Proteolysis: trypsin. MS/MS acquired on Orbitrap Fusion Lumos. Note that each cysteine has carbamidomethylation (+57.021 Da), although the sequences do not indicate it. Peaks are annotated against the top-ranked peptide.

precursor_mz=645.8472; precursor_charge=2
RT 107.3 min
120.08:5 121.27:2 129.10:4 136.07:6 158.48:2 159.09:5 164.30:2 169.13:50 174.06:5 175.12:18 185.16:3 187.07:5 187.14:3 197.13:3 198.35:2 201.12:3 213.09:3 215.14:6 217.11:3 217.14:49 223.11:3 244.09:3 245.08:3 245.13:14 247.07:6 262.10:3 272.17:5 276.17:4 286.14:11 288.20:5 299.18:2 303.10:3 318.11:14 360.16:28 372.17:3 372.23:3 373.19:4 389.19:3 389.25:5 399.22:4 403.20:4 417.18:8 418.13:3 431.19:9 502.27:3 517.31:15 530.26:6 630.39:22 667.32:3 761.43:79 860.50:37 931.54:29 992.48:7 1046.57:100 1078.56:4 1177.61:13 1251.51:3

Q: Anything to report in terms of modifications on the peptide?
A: Nope.

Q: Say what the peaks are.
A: 175.12 = y1 | 187.07 = internal-DA | 187.14 = internal-LT-CO | 197.13 = internal-LT-H2O | 215.14 = internal-LT | 217.14 = a2 | 245.13 = b2 | 247.07 = internal-MD | 276.17 = y2 | 286.14 = internal-DAV | 318.11 = internal-MDA | 360.16 = b3 | 372.23 = y3-NH3 | 373.19 = internal-MLQ | 389.25 = y3 | 403.20 = a4 | 417.18 = internal-MDAV | 431.19 = b4 | 502.27 = a5 | 517.31 = y4 | 530.26 = b5 | 630.39 = y5 | 761.43 = y6 | 860.50 = y7 | 931.54 = y8 | 1046.57 = y9 | 1177.61 = y10

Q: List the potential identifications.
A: LMDAVMLQLTR - 99%